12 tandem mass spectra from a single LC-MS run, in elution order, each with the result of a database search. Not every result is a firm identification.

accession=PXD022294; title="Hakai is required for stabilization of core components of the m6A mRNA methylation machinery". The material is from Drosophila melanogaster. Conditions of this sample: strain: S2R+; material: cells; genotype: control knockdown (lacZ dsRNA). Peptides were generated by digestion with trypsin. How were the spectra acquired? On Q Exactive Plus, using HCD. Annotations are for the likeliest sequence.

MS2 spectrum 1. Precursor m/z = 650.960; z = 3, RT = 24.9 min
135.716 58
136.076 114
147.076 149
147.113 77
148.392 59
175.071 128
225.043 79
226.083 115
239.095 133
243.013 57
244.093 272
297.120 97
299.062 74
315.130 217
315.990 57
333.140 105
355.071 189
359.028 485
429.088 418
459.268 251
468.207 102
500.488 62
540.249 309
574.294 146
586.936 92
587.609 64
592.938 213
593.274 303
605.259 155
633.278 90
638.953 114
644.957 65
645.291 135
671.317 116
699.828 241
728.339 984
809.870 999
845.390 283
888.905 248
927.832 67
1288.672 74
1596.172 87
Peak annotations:
459.27 → y4
574.29 → y5
671.32 → y12²⁺
699.83 → y13²⁺
728.34 → y14²⁺
809.87 → y15²⁺
845.39 → y16²⁺
888.91 → y17²⁺
592.94 → y17³⁺
175.07 → b2
333.14 → b4
244.09 → b3-H2O
315.13 → b4-H2O
147.08 → a2
644.96 → prec-H2O³⁺
645.29 → prec-NH3³⁺
136.08 → imm Y
593.27 → y17³⁺ 13C
Rank 1: SSSAYGGSHSQRGDN[Deamidated]GNLR
Reliability: fairly confident, 90%

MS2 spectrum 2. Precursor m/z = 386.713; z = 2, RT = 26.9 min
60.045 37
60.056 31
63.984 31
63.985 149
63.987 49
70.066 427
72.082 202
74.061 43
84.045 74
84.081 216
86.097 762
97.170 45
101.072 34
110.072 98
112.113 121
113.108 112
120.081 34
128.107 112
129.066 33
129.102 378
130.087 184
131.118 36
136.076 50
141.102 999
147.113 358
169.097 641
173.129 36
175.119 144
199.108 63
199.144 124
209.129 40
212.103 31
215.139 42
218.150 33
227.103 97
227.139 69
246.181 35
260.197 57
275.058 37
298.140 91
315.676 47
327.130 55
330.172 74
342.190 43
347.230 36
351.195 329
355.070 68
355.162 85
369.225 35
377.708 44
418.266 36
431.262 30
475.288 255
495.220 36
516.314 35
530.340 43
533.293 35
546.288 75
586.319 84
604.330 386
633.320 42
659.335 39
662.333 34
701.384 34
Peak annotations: no ion series assigned
Rank 1: unidentified

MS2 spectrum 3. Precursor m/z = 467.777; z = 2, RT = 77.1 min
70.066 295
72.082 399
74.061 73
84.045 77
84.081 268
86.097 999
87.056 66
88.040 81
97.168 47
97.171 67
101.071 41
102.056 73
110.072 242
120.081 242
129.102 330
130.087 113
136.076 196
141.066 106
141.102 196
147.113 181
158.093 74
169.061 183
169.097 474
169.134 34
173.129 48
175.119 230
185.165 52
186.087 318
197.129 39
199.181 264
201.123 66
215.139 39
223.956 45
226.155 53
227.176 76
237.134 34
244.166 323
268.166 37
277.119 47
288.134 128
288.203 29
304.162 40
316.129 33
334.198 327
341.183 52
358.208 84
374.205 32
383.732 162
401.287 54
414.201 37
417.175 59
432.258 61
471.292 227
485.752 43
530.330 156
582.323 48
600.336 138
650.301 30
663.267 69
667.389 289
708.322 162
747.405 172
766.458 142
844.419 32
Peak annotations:
175.12 → y1
288.20 → y2
401.29 → y3
530.33 → y4
667.39 → y5
334.20 → y5²⁺
766.46 → y6
383.73 → y6²⁺
169.10 → b2
268.17 → b3
158.09 → y1-NH3
70.07 → a1
141.10 → a2
199.18 → internal-LL-CO
227.18 → internal-LL
237.13 → internal-VH
72.08 → imm V
84.05 → imm E-H2O
86.10 → imm L/I
102.06 → imm E
110.07 → imm H
Rank 1: [Delta:H(2)C(2)]-AAVHELLR
Reliability: leaning, 65%

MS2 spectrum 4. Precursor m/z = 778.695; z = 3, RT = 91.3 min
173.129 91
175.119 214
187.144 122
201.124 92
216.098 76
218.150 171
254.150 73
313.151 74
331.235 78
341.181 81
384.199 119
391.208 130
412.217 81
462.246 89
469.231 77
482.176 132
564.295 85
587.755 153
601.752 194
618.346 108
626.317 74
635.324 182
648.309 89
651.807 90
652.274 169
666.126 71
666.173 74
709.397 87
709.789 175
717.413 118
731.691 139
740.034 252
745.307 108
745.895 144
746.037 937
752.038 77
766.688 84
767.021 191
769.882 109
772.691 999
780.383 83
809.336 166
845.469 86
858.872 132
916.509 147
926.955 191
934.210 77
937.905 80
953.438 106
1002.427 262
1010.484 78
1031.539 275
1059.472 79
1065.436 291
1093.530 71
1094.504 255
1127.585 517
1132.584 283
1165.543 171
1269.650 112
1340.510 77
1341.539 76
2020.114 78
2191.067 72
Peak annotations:
218.15 → y2
331.24 → y3
618.35 → y6
717.41 → y7
845.47 → y8
916.51 → y9
1031.54 → y10
1132.58 → y11
1269.65 → y12
635.32 → y12²⁺
926.96 → y18²⁺
482.18 → b4
1065.44 → b10
601.75 → b11²⁺
652.27 → b12²⁺
709.79 → b13²⁺
745.31 → b14²⁺
809.34 → b15²⁺
858.87 → b16²⁺
937.91 → b18²⁺
1002.43 → b19²⁺
201.12 → y2-NH3
626.32 → y12-H2O²⁺
384.20 → b4-H3PO4
953.44 → b19-H3PO4²⁺
746.04 → prec-H3PO4³⁺
772.69 → prec-H2O³⁺
216.10 → internal-QS
313.15 → internal-PQS
Rank 1: ASRS[Phospho]PQSEAAHTDAQVSAELAK
Reliability: leaning, 80%
Close rivals: AS[Phospho]RSPQSEAAHTDAQVSAELAK (doubtful, 15%)
Too few site-determining ions to place the modification firmly.

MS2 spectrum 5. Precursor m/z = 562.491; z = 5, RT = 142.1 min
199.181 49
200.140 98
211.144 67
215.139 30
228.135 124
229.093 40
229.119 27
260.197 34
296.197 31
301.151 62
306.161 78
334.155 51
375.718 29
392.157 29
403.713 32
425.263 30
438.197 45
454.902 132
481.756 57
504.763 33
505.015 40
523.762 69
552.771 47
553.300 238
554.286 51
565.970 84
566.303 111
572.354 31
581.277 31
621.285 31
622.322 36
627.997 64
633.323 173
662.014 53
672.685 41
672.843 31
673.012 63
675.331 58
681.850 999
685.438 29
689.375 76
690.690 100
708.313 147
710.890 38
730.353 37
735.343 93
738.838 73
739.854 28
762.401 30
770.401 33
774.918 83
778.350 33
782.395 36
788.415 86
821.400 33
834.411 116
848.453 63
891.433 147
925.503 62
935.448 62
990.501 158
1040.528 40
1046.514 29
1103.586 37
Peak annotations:
425.26 → y3
689.38 → y5
925.50 → y7
1040.53 → y8
633.32 → y10²⁺
681.85 → y11²⁺
454.90 → y11³⁺
778.35 → b8
891.43 → b9
990.50 → b10
1103.59 → b11
672.84 → y11-H2O²⁺
730.35 → y12-H2O²⁺
438.20 → b5-H2O
Rank 1: GVDSPHANLVINIDPPQDHVTYLHR selected as M+1
Reliability: fairly confident, 90%

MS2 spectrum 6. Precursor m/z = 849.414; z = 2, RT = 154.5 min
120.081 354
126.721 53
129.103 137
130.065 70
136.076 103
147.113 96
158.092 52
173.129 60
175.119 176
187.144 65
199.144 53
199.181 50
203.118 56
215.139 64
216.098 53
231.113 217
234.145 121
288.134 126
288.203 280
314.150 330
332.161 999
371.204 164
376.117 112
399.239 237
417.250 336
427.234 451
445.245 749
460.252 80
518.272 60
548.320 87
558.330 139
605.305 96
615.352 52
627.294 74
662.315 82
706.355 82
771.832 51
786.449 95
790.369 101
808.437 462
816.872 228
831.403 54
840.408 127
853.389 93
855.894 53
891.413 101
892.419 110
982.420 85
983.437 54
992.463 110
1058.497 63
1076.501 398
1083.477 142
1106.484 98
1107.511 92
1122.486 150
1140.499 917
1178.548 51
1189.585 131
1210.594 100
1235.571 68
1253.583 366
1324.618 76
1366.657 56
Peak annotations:
147.11 → y1
234.15 → y2
371.20 → y3
518.27 → y4
605.31 → y5
706.36 → y6
853.39 → y7
1083.48 → y9
1140.50 → y10
1253.58 → y11
627.29 → y11²⁺
1366.66 → y12
231.11 → b2
332.16 → b3
445.25 → b4
558.33 → b5
615.35 → b6
129.10 → y1-H2O
1076.50 → y10-CH4SO
1122.49 → y10-H2O
1189.59 → y11-CH4SO
1235.57 → y11-H2O
314.15 → b3-H2O
427.23 → b4-H2O
203.12 → a2
417.25 → a4
840.41 → prec-H2O²⁺
187.14 → internal-TL-CO
215.14 → internal-TL
120.08 → imm F
Rank 1: [Delta:H(2)C(2)]-FGTLLGTEM[Oxidation]TSFHSK
Reliability: fairly confident, 90%

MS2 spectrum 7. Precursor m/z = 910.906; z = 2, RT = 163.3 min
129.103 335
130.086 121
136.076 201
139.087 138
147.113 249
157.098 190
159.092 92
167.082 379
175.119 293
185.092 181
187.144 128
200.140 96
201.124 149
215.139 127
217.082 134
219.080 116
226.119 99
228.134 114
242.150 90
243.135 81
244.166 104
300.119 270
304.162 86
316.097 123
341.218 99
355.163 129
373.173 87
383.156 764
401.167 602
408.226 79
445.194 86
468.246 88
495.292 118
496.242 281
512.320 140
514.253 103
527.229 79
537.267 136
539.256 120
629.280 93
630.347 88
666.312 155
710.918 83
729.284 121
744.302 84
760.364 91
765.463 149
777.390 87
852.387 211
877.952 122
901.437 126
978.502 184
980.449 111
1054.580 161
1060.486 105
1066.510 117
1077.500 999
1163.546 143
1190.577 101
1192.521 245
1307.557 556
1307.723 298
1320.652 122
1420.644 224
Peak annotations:
147.11 → y1
408.23 → y3
537.27 → y4
666.31 → y5
852.39 → y6
980.45 → y8
1077.50 → y9
539.26 → y9²⁺
1192.52 → y10
1307.56 → y11
1420.64 → y12
185.09 → b2
300.12 → b3
401.17 → b4
514.25 → b5
629.28 → b6
744.30 → b7
129.10 → y1-H2O
130.09 → y1-NH3
1060.49 → y9-NH3
167.08 → b2-H2O
383.16 → b4-H2O
496.24 → b5-H2O
157.10 → a2
373.17 → a4
187.14 → internal-TI-CO
215.14 → internal-TI
217.08 → internal-DT
226.12 → internal-PGA
445.19 → internal-DTID
159.09 → imm W
Rank 1: [Acetyl]-AADTIDDPGAWEENFK
Reliability: fairly confident, 85%

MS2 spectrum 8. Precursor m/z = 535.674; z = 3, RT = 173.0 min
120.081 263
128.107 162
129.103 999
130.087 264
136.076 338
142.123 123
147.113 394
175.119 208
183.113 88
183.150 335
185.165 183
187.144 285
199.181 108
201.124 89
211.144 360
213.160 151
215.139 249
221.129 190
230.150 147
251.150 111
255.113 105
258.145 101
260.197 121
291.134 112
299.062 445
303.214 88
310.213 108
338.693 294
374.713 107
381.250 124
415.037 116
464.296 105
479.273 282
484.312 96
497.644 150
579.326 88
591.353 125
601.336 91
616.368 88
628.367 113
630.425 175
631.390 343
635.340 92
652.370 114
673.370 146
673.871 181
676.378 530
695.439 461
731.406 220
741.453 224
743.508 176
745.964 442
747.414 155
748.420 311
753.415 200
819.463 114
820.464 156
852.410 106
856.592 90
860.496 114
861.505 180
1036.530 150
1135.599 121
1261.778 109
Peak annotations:
147.11 → y1
260.20 → y2
187.14 → y3²⁺
630.43 → y5
743.51 → y6
856.59 → y7
1261.78 → y10
631.39 → y10²⁺
695.44 → y11²⁺
745.96 → y12²⁺
497.64 → y12³⁺
215.14 → b2
635.34 → b5
748.42 → b6
374.71 → b6²⁺
861.51 → b7
616.37 → b10²⁺
129.10 → y1-H2O
130.09 → y1-NH3
484.31 → y4-H2O
136.08 → imm Y
Rank 1: ITKYELLIKEIIK selected as M+1
Reliability: confident, 99%

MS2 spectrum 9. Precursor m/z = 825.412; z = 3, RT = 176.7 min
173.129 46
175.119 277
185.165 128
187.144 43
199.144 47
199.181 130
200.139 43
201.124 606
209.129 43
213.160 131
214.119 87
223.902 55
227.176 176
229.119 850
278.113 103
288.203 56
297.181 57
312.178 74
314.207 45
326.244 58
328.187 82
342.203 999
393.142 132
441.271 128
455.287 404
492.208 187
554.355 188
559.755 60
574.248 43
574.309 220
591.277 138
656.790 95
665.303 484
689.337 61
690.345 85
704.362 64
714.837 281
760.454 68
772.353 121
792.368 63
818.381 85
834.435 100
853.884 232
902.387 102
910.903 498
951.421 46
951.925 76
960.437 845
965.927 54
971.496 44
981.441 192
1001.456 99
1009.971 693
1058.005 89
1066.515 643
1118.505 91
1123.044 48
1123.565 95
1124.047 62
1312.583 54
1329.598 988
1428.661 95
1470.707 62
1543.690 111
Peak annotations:
175.12 → y1
312.18 → y2
574.31 → y4
689.34 → y5
818.38 → y6
981.44 → y7
1118.51 → y8
559.76 → y8²⁺
1329.60 → y10
665.30 → y10²⁺
1428.66 → y11
714.84 → y11²⁺
1543.69 → y12
772.35 → y12²⁺
853.88 → y13²⁺
910.90 → y14²⁺
960.44 → y15²⁺
1009.97 → y16²⁺
1066.52 → y17²⁺
229.12 → b2
342.20 → b3
455.29 → b4
554.36 → b5
1312.58 → y10-NH3
656.79 → y10-NH3²⁺
902.39 → y14-NH3²⁺
951.93 → y15-NH3²⁺
1001.46 → y16-NH3²⁺
1058.01 → y17-NH3²⁺
201.12 → a2
314.21 → a3
185.17 → internal-LV-CO
199.14 → internal-VV
199.18 → internal-LI-CO
213.16 → internal-LV
214.12 → internal-VN
227.18 → internal-LI
278.11 → internal-NY
326.24 → internal-ILV
393.14 → internal-NYD
492.21 → internal-VNYD
690.35 → y5 13C
Rank 1: DLILVVNYDVPNHYEDYVHR selected as M+1
Reliability: confident, 99%

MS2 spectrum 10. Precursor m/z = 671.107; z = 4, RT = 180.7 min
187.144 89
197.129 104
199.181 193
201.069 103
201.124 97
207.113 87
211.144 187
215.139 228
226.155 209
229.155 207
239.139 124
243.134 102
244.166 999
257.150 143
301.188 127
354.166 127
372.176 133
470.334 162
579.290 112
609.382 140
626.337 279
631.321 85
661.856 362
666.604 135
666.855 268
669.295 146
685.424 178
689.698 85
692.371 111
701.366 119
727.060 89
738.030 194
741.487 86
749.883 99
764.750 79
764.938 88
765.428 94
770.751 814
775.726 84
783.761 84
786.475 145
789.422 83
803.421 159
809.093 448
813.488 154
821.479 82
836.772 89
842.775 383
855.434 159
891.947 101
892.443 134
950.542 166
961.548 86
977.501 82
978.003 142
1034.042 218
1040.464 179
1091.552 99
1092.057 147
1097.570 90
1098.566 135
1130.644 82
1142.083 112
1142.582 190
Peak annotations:
244.17 → y2
470.33 → y4
813.49 → y7
950.54 → y8
764.94 → y13²⁺
821.48 → y14²⁺
770.75 → y20³⁺
809.09 → y21³⁺
842.78 → y22³⁺
257.15 → b2
372.18 → b3
1040.46 → b9
738.03 → b19³⁺
775.73 → b20³⁺
226.16 → y2-H2O
239.14 → b2-H2O
354.17 → b3-H2O
229.16 → a2
666.60 → prec-H2O⁴⁺
666.86 → prec-NH3⁴⁺
211.14 → internal-LP
669.30 → internal-PNRGED
Rank 1: [Acetyl]-ITDPNRGEDIGKFFVHTNQLLPK
Reliability: doubtful, 35%

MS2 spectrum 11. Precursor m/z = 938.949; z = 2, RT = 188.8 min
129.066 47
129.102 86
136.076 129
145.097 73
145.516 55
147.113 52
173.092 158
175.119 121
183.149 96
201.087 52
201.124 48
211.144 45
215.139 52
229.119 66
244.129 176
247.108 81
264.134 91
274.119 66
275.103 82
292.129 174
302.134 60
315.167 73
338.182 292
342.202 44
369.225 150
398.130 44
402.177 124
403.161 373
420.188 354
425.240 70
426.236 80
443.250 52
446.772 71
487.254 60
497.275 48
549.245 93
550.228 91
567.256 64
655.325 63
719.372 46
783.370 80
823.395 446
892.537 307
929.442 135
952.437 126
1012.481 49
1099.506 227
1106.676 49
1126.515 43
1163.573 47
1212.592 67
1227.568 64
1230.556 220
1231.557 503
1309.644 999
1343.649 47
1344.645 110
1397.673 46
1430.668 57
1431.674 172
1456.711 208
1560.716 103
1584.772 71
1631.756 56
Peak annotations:
175.12 → y1
338.18 → y2
823.40 → y7
952.44 → y8
1099.51 → y9
1212.59 → y10
1309.64 → y11
655.33 → y11²⁺
1456.71 → y12
1584.77 → y13
292.13 → b2
420.19 → b3
567.26 → b4
274.12 → b2-H2O
275.10 → b2-NH3
402.18 → b3-H2O
403.16 → b3-NH3
549.25 → b4-H2O
550.23 → b4-NH3
264.13 → a2
929.44 → prec-H2O²⁺
183.15 → internal-PI-CO
211.14 → internal-PI
302.13 → internal-VSD
487.25 → internal-PIFE
136.08 → imm Y
Rank 1: QYQFPIFEPSVSDYR selected as M+1
Reliability: confident, 99%

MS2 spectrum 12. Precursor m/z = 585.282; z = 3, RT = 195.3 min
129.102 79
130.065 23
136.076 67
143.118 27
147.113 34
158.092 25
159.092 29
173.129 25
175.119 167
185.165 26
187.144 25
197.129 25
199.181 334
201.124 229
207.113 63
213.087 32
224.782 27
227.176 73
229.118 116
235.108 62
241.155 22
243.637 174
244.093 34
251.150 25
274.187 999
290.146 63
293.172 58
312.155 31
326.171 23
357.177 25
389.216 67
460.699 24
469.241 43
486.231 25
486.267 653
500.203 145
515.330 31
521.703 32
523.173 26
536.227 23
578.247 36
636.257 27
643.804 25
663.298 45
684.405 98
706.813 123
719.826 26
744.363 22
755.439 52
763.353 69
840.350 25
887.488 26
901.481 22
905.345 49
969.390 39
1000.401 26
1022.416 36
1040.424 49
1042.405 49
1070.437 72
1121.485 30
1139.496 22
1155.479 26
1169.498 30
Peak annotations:
175.12 → y1
274.19 → y2
389.22 → y3
486.27 → y4
243.64 → y4²⁺
293.17 → y5²⁺
684.41 → y6
755.44 → y7
227.18 → b2
523.17 → b4
636.26 → b5
1070.44 → b9
1169.50 → b10
158.09 → y1-NH3
469.24 → y4-NH3
199.18 → a2
197.13 → internal-VP
207.11 → internal-FS-CO
213.09 → internal-PD
235.11 → internal-FS
312.16 → internal-VPD
Rank 1: LINEIFSEAVVPDVR with an iron(III) ion in place of three protons (+52.911 Da) (unlocalised)
Reliability: fairly confident, 90%